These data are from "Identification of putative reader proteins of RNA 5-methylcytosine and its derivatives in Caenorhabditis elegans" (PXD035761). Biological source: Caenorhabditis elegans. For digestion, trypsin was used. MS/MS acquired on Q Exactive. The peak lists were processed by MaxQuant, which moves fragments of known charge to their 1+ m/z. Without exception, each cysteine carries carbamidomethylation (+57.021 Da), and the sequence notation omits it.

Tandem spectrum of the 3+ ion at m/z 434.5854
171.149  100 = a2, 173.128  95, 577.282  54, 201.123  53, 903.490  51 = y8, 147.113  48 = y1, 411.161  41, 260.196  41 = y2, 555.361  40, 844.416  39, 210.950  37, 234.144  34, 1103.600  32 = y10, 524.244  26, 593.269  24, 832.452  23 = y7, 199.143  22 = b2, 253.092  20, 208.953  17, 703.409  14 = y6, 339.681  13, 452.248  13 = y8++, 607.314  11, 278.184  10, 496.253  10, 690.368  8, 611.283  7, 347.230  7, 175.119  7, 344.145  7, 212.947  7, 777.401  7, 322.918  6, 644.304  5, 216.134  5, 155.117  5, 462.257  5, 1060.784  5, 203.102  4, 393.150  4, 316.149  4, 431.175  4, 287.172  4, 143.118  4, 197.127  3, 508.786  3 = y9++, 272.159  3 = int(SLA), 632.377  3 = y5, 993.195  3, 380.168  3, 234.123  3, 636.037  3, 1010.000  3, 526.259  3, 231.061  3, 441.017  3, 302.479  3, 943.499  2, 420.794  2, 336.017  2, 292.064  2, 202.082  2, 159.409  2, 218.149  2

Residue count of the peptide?
The peptide is 12 residues long.

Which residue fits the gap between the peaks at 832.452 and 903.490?
The gap amounts to 71.038; the matching residue is alanine (A) at residue mass 71.037.

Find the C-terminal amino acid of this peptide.
Lysine, K.

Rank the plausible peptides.
#1 VVSLAEATRDIK (confident)

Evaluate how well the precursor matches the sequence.
With a calculated m/z of 434.5856, the error comes to -0.5 ppm.

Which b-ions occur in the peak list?
b2.

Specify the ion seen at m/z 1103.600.
m/z 1103.600 represents y10, namely the last 10 residues (SLAEATRDIK), charge 1+.

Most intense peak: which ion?
Peak m/z 171.149 -> a2: the first 2 residues (VV), charge 1+, minus CO.